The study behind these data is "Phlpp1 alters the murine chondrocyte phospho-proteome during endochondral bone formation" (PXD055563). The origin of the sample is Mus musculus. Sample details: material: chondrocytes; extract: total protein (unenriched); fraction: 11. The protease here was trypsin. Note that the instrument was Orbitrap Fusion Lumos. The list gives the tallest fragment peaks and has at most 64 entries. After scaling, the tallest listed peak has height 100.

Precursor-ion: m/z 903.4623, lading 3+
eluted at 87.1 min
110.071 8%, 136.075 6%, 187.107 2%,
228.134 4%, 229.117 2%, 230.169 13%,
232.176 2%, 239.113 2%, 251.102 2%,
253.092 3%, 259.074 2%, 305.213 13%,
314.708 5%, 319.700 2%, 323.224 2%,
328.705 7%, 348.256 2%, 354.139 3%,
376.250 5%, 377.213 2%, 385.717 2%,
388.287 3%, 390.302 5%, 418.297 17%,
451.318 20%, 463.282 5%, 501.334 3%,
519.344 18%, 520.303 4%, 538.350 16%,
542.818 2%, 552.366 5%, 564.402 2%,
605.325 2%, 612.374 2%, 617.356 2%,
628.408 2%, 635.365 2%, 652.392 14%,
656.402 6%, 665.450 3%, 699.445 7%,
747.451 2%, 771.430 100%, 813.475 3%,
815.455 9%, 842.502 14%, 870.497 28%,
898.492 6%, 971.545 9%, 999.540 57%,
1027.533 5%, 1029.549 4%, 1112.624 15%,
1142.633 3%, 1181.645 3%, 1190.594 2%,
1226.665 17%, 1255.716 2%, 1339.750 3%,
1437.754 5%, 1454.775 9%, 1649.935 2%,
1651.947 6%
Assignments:
451.318 y1 +K[+304.2071]
538.350 y2 +S
652.392 y3 +N
815.455 y4 +Y
418.297 b1 +[+304.2071]-L
519.344 b2 +T
656.402 b3 +H
328.705 b3++
771.430 b4 +D
870.497 b5 +V
999.540 b6 +E
1112.624 b7 +L
1226.665 b8 +N
1339.750 b9 +L
1454.775 b10 +D
635.365 y3-NH3
898.492 y5-CH4SO
1027.533 y6-CH4SO
1190.594 y7-CH4SO
501.334 b2-H2O
319.700 b3-H2O++
377.213 b4-H2O++
605.325 b8-NH3++
1437.754 b10-NH3
390.302 a1
628.408 a3
842.502 a5
971.545 a6
228.134 internal LN
229.117 internal VE
239.113 internal TH
253.092 internal HD
354.139 internal THD
110.071 imm H
136.075 imm Y
305.213 whole tag
Ranking:
1) [+304.2071]-LTHDVELNLDYEM[+15.9949]YNSK[+304.2071] [high]
Formula: C107[13C]14H188N24[15N]4O39S; Theoretical neutral mass: 2707.3660 Da; Share of listed intensity explained: 82%; Cleavages seen: 14 of 16; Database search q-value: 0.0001; Protein: Transferrin receptor protein 1 (Tfrc, Q62351); Position in protein: 604-620; Taxon: Mus musculus; Order not fixed by the main ion series: Y11-M13